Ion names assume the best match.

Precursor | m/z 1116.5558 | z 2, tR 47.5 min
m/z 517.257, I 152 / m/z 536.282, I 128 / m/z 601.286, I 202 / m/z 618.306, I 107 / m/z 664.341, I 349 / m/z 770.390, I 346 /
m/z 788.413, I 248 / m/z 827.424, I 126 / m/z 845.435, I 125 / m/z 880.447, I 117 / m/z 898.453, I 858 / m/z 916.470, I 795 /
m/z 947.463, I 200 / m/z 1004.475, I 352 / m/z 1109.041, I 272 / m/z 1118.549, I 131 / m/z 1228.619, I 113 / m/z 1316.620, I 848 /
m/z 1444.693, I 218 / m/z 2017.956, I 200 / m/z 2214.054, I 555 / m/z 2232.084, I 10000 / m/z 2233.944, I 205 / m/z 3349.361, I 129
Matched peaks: parent = 2232.08 | b10-H2O = 898.45 | y13 = 1316.62 | b10 = 916.47 | y10 = 1004.48 | y6 = 664.34 | b8 = 788.41 | y15 = 1444.69 | b6-NH3 = 601.29 | y21 = 2017.96 | y9 = 947.46 | b5 = 517.26 | y4 = 536.28 | b9-H2O = 827.42 | b9 = 845.44 | b13 = 1228.62 | b6 = 618.31
Matches:
1) LTTSNTGLGAPTNGPADAGPYTR (prob. 90%)
Chemical formula: C94H150N28O35 | Monoisotopic mass: 2231.0818 Da | Intensity explained: 90% | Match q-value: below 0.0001 | Measured neutral mass: 2231.097 Da | Order not fixed by the main ion series: L1-T2, T3-N5, G7-L8, P11-N13, P15-D17, A18-G19, P20-R23

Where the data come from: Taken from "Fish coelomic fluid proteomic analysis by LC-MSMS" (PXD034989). Peptides were produced with trypsin as the protease. Source instrument: timsTOF Pro.